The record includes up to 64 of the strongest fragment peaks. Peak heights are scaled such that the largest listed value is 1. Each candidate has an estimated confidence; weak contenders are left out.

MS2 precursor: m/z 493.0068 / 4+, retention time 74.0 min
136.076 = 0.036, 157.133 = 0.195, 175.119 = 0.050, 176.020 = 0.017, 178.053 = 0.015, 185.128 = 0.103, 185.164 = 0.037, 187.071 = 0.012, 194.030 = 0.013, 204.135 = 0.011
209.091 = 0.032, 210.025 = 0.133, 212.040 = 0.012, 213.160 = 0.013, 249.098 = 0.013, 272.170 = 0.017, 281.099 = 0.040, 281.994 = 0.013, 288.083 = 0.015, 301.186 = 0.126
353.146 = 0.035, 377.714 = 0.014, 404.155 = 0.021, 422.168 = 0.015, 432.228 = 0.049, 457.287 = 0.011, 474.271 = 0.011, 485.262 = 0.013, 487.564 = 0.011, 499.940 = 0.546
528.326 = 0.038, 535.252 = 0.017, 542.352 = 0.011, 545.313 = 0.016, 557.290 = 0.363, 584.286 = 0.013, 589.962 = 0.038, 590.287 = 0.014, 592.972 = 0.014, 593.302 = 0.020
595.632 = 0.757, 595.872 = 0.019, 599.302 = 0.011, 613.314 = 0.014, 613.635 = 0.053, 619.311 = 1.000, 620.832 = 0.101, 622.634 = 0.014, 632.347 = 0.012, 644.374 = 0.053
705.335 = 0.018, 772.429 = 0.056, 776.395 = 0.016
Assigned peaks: 175.119 -> y1+ +R, 272.170 -> y2+ +P, 457.287 -> y4+ +GK, 528.326 -> y5+ +A, 620.832 -> y11++, 499.940 -> y13+++ +TR, 557.290 -> y15+++ +GD, 595.632 -> y16+++ +D, 619.311 -> y17+++ +A, 185.128 -> b2+ +LA, 157.133 -> a2+, 187.071 -> internal AD, 288.083 -> internal DGD
Matches: {"LADGDTRPGREC[Carbamidomethyl]IAGKPR": "99%"}
Mods: carbamidomethylation on C12; Mass error: +1.1 ppm; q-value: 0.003; Taxon: Pseudomonas aeruginosa; Neutral mass: 1967.998 Da; Residues the ladder does not order: G4-D5, T6-R7, P8-I13, G15-K16

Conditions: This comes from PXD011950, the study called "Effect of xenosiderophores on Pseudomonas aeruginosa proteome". Species of origin: Pseudomonas aeruginosa PAO1. Experimental condition: strain: PAO1; material: cell lysate; medium: iron-starvation medium. Digestion enzyme: trypsin. MS instrument: Q Exactive.